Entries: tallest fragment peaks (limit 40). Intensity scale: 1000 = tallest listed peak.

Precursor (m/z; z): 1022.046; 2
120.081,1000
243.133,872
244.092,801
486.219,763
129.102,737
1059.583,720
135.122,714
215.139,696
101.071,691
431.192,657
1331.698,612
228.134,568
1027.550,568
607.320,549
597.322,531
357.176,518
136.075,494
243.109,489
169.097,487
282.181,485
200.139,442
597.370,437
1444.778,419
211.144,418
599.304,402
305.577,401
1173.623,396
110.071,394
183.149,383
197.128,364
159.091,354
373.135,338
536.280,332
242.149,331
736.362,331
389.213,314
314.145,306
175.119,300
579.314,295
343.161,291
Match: LEDQIISANPLLEAFGNAK (very strong)
PTMs: none
Calculated monoisotopic mass: 2042.0684 Da
Peptide ends: one end was not made by the enzyme
Interpreted peaks: imm(F) at 120.081; b(2) at 243.133; b(4) at 486.219; y(1)-H2O at 129.102; y(10) at 1059.583; a(2) at 215.139; imm(Q) at 101.071; y(13) at 1331.698; y(6) at 607.320; DQI internal at 357.176; GNA internal at 243.109; y(2)-H2O at 200.139; y(14) at 1444.778; b(5) at 599.304; y(11) at 1173.623; EDQ internal at 373.135; y(5) at 536.280; y(7) at 736.362; y(4) at 389.213

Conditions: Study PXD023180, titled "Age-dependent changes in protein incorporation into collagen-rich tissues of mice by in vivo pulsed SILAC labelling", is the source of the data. The sample was taken from Mus musculus. The protease here was trypsin. How were the ions fragmented? By HCD.